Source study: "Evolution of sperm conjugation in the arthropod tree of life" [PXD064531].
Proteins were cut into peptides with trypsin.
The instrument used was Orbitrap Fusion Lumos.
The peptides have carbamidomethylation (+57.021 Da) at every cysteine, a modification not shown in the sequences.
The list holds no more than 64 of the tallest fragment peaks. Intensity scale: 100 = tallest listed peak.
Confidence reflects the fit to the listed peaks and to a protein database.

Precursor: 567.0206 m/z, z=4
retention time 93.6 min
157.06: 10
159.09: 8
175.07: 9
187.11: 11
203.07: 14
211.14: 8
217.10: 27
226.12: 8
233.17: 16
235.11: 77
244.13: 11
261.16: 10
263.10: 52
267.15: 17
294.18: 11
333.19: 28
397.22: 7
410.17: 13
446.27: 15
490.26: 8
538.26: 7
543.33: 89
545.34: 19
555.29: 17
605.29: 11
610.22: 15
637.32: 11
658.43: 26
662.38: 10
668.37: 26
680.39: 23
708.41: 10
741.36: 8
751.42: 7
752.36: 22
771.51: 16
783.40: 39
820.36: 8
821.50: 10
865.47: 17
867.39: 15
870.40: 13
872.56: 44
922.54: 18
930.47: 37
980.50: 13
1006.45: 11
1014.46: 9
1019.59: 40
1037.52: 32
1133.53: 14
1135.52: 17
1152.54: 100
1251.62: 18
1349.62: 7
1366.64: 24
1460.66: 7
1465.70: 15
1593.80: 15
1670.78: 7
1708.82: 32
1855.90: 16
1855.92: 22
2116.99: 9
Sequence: FDFFDKVDVN[Deamidated]GDNAHPLWK
ID confidence: very strong, 99%
Close rivals: none in contention
PTMs: deamidation on N10 | Elemental formula: C106H145N25O31 | Mass error: -0.2 ppm | Backbone bonds with an ion: 16 of 18 | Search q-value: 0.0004
Ions assigned:
333.19: y2+
446.27: y3+
543.33: y4+
680.39: y5+
751.42: y6+
865.47: y7+
980.50: y8+
1037.52: y9+
1152.54: y10+
1251.62: y11+
1366.64: y12+
1465.70: y13+
1593.80: y14+
1708.82: y15+
1855.90: y16+
263.10: b2+
410.17: b3+
1014.46: b8+
1135.52: y10-NH3+
1349.62: y12-NH3+
235.11: a2+
211.14: internal PL
244.13: internal DK
397.22: internal PLW
538.26: internal FFDK
159.09: W immonium